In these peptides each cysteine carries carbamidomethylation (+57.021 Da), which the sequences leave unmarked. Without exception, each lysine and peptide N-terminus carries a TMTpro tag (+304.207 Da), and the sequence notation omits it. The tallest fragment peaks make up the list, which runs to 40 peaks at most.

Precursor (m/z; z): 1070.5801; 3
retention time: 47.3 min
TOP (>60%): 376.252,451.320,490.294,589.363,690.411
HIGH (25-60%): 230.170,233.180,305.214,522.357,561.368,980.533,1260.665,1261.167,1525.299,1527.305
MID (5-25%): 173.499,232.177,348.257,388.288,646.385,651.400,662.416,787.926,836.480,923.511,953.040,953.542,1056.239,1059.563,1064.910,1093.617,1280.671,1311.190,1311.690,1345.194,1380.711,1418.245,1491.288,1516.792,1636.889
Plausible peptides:
1. ANVTPQSSSELRPTTTAALGSGQEAK (0.99)
Explained intensity: 71% | Bonds covered: 13 of 25 | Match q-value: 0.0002 | Measured neutral mass: 3208.718 Da | Order not shown by the fragments: P5-E10, L11-R12, P13-A18, G22-Q23
Interpreted peaks: 305.21 intact tag, 348.26 a(1), 376.25 b(1), 451.32 y(1), 490.29 b(2), 522.36 y(2), 561.37 a(3), 589.36 b(3), 651.40 y(3), 662.42 a(4), 690.41 b(4), 787.93 b(12)++, 836.48 y(5), 923.51 y(6), 953.04 y(16)++, 953.54 y(16)++ isotope, 980.53 y(7), 1064.91 prec-NH3+++, 1093.62 y(8), 1260.67 y(22)++, 1261.17 y(22)++ isotope, 1311.19 y(23)++, 1311.69 y(23)++ isotope

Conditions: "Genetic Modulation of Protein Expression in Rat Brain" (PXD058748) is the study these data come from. The specimen is from Rattus norvegicus. Recorded for this sample: material: whole brain. Protease for the digest: trypsin. The peptide ions were fragmented by HCD; the mass spectrometer was Orbitrap Fusion.